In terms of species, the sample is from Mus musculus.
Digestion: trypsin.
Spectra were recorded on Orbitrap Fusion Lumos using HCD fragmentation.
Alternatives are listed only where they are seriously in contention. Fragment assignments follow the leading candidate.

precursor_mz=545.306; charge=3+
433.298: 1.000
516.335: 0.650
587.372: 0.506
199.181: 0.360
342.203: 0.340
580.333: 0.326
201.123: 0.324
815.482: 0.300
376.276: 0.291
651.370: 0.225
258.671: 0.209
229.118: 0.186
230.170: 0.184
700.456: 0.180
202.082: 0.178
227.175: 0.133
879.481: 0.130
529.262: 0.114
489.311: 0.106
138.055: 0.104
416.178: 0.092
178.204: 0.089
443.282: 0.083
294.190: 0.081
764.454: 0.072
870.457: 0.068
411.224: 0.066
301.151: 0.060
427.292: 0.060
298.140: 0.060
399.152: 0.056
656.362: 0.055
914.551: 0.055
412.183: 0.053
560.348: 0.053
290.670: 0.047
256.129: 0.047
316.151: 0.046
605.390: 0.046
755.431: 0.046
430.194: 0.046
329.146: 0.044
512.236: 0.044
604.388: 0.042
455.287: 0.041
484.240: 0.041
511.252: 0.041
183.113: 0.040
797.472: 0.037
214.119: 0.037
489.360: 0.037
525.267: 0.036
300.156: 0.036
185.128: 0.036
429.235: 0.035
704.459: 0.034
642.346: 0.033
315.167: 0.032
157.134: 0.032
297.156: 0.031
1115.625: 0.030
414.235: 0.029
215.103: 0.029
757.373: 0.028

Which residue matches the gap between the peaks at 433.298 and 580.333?
The gap is 147.035, which matches methionine (M) with oxidation, residue mass 147.035.

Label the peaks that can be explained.
y1	376.276
y2	433.298
y3	580.333
y3(2+)	290.670
y4	651.370
y5	764.454
y6	879.481
b2	227.175
b3	342.203
b4	455.287
b6	656.362
b7	755.431
b8	870.457
y3-64	516.335
y3-64(2+)	258.671
y4-64	587.372
y5-64	700.456
y6-64	815.482
y7-64	914.551
y9-64	1115.625
a2	199.181
a4	427.292
internal ISN-18	297.156
internal DIS-18	298.140
internal DLA	300.156
internal SNV	301.151
internal ISN	315.167
internal DIS	316.151
internal NVD	329.146
internal ISNV	414.235
internal SNVD	416.178
internal LDIS	429.235
internal DISN	430.194
whole tag	230.170

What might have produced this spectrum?
ILDISNVDLAM[+15.9949]GK[+229.1629]
Probability correct: 99%

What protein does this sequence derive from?
Mitochondrial import inner membrane translocase subunit TIM44 (Timm44, O35857), residues 369 to 381.

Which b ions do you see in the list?
b2, b3, b4, b6, b7 and b8.